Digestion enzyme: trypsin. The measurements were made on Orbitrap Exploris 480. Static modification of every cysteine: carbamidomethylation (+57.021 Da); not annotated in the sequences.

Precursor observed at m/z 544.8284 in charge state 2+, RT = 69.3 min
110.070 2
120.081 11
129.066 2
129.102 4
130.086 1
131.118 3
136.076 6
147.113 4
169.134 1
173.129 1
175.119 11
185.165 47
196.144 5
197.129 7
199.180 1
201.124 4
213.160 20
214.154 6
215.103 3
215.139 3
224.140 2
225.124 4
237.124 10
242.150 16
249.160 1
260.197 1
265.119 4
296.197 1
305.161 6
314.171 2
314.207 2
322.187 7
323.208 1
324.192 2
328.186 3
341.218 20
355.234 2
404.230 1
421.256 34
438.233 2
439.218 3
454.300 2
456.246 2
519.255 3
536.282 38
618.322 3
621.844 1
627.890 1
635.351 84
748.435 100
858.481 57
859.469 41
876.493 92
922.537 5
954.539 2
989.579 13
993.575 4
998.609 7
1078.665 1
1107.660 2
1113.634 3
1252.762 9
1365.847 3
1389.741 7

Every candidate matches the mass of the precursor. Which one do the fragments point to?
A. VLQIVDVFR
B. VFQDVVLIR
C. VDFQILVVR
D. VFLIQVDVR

Option A. In terms of matched b and y ions, the counts are 11 for A, 2 for B, 3 for C and 2 for D.

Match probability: 99%
Labelled peaks: 748.435 y6, 876.493 y7, 635.351 y5, 858.481 y7-H2O, 185.165 a2, 859.469 y7-NH3, 536.282 y4, 421.256 y3, 213.160 b2, 341.218 b3, 242.150 LQ internal, 989.579 y8, 120.081 F immonium, 175.119 y1, 322.187 y2, 305.161 y2-NH3, 214.154 LQ-CO internal, 215.103 VD internal, 328.186 IVD internal, 519.255 y4-NH3, 618.322 y5-NH3, 454.300 b4, 324.192 b3-NH3, 355.234 LQI internal, 456.246 QIVD internal, 314.171 VDV internal, 323.208 b3-H2O, 404.230 y3-NH3